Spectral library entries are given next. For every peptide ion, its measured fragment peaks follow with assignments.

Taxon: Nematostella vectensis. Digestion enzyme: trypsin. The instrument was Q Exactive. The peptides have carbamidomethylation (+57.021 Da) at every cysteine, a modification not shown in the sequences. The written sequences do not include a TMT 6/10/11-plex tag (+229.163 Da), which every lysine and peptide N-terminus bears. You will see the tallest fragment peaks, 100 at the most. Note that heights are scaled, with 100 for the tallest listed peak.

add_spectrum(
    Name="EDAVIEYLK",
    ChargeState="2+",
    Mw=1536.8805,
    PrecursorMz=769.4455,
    masses=np.array([101.071, 102.055, 105.171, 110.071, 112.050, 112.087, 120.080, 133.042, 136.075, 140.046, 156.076, 158.092, 158.135, 171.112, 173.128, 173.149, 175.118, 175.156, 176.159, 187.087, 188.159, 188.882, 200.138, 205.099, 215.138, 230.169, 246.155, 248.179, 251.149, 264.561, 286.139, 288.202, 331.216, 342.201, 343.252, 353.835, 359.212, 363.707, 376.274, 387.186, 402.253, 414.735, 420.527, 441.164, 442.319, 447.309, 472.245, 473.324, 474.237, 489.357, 517.278, 545.274, 588.313, 591.327, 616.349, 630.346, 631.016, 644.342, 652.420, 729.427, 737.416, 757.425, 760.442, 763.367, 781.460, 811.404, 829.419, 886.468, 894.545, 920.449, 935.479, 940.476, 993.608, 999.005, 1021.534, 1042.862, 1049.532, 1064.652, 1162.616, 1179.671, 1207.590, 1308.704, 1312.629, 1362.733, 1379.764, 1380.755, 1381.716]),
    heights=np.array([6, 7, 3, 30, 3, 6, 22, 6, 16, 7, 12, 3, 6, 3, 4, 4, 29, 3, 19, 3, 15, 3, 4, 3, 4, 100, 24, 9, 4, 3, 4, 4, 16, 4, 5, 3, 24, 4, 58, 3, 7, 5, 3, 4, 4, 4, 5, 4, 72, 26, 7, 45, 7, 4, 16, 6, 10, 50, 41, 6, 4, 35, 6, 4, 31, 5, 5, 44, 27, 4, 4, 4, 10, 4, 4, 4, 37, 24, 18, 13, 4, 4, 4, 5, 23, 71, 5]),
    ion=["", "Imm-E", "", "", "", "", "", "", "Imm-Y", "", "", "", "", "AV internal", "", "", "", "", "", "", "", "", "", "", "", "intact tag", "", "", "", "", "DAV internal", "", "a1", "VIE internal", "", "", "b1", "", "y1", "", "", "", "", "", "", "", "", "", "b2", "y2", "a3", "b3", "", "", "a4", "", "", "b4", "y3", "a5", "", "b5", "parent-18^2", "", "y4", "", "", "b6", "y5", "", "", "", "y6", "", "a7", "", "b7", "y7", "b8", "y8", "", "", "", "", "", "", ""]
)
Match confidence: firm, 99%